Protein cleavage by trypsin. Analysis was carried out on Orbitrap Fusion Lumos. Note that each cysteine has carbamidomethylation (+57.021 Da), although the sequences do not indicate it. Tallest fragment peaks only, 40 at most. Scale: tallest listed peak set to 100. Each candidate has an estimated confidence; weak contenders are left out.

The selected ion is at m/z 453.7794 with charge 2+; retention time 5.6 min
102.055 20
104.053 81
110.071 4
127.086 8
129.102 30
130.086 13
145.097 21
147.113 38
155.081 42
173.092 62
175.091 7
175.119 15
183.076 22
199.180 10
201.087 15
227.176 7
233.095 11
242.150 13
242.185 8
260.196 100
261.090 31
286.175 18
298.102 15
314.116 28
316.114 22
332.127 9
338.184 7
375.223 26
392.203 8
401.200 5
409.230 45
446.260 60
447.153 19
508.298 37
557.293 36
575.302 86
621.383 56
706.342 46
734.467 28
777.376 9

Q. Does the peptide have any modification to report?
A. No, nothing to report.

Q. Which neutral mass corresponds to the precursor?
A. In daltons, 905.544, from (m/z − 1.00728) × 2.

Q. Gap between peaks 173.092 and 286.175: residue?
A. The spacing of 113.083 matches leucine or isoleucine (L/I), whose residue mass is 113.084.

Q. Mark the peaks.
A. 110.071 -> H immonium, 145.097 -> a2, 155.081 -> b2-H2O, 173.092 -> b2, 175.119 -> y1, 286.175 -> b3, 392.203 -> y3-NH3, 409.230 -> y3, 508.298 -> y4, 621.383 -> y5, 734.467 -> y6

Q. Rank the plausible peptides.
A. TAIIVPHR
Confidence: 0.99

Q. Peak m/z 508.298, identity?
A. At m/z 508.298 the ion is y4, which denotes the last 4 residues (VPHR), charge 1+.

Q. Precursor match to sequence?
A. A theoretical m/z of 453.7796 puts the error at -0.5 ppm.

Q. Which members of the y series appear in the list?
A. y1, y3, y4, y5 and y6.

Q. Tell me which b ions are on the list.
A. b2 and b3.